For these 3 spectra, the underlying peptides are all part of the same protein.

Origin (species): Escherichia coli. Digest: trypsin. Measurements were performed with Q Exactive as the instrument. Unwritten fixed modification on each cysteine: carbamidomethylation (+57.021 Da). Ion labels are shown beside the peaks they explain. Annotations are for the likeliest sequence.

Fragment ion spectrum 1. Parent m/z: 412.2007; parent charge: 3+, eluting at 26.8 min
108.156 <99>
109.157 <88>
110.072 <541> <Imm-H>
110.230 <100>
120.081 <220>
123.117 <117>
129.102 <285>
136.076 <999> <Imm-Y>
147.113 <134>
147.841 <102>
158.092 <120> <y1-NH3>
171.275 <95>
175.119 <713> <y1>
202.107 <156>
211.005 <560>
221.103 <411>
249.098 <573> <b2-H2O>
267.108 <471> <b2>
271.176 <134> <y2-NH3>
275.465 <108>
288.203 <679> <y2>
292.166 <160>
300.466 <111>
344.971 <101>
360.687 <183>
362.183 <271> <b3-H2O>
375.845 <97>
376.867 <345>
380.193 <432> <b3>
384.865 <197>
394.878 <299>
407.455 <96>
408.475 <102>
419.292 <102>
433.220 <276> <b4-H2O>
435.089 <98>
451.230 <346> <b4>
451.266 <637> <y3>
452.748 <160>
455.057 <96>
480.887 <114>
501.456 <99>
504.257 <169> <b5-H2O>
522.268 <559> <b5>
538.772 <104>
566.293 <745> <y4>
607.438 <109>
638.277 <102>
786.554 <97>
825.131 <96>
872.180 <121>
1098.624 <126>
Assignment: EHLAAM(ox)DYLR
Estimated probability: 99%

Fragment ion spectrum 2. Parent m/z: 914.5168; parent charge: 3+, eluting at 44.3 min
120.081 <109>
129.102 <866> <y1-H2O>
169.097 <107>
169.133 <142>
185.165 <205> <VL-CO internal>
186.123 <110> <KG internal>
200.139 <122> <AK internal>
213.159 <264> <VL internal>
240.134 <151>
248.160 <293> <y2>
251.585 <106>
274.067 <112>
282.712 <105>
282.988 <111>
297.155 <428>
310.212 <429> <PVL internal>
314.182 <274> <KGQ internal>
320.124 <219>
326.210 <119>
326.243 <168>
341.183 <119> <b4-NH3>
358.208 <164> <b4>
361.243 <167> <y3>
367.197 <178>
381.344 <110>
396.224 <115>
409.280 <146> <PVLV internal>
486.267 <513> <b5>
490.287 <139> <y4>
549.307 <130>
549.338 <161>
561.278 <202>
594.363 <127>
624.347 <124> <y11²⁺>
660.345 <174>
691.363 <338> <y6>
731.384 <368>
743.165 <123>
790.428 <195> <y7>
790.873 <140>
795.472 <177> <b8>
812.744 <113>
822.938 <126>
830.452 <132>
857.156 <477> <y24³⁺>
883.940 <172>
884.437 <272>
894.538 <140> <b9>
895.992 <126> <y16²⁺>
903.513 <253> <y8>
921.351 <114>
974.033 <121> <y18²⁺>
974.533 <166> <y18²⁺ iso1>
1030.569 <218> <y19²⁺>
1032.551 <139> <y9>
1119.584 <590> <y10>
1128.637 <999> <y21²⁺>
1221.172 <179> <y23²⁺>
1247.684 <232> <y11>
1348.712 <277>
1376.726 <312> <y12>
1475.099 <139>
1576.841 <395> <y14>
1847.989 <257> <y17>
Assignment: TAKGQPVLVGTISIEKSELVSNELTK
Estimated probability: 99%

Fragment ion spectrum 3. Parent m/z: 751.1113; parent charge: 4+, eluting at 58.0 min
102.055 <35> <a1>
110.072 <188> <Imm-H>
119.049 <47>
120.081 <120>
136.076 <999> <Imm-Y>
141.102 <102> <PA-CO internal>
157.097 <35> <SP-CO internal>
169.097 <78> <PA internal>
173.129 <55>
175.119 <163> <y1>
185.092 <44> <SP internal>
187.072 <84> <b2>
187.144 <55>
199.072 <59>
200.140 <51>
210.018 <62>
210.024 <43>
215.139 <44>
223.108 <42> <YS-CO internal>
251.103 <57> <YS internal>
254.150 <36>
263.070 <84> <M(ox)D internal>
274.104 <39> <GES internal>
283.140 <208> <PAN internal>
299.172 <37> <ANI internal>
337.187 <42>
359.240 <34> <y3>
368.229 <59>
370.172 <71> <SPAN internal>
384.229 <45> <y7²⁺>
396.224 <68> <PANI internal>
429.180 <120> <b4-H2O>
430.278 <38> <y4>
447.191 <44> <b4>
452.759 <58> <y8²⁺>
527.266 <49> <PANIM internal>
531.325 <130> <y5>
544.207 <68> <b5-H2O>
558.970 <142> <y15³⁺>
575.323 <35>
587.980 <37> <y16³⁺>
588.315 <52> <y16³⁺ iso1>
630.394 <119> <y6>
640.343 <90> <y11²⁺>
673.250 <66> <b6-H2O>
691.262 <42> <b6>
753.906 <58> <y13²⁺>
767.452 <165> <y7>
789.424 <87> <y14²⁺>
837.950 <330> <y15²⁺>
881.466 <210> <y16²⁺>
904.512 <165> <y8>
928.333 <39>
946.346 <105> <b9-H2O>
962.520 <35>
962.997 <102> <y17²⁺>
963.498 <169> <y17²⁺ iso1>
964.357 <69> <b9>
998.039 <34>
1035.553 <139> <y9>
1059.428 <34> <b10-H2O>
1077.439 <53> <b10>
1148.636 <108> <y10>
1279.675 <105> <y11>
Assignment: EGIM(ox)DEGESLYSPANIMLMHHVTAALR
Estimated probability: 99%

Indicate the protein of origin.
Protein translocase subunit SecA (secA, Q8X996).

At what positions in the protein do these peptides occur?
EGIMDEGESLYSPANIMLMHHVTAALR (289-315), TAKGQPVLVGTISIEKSELVSNELTK (446-471), EHLAAMDYLR (777-786).

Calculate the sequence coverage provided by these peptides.
7% of the sequence (63 out of 901 residues).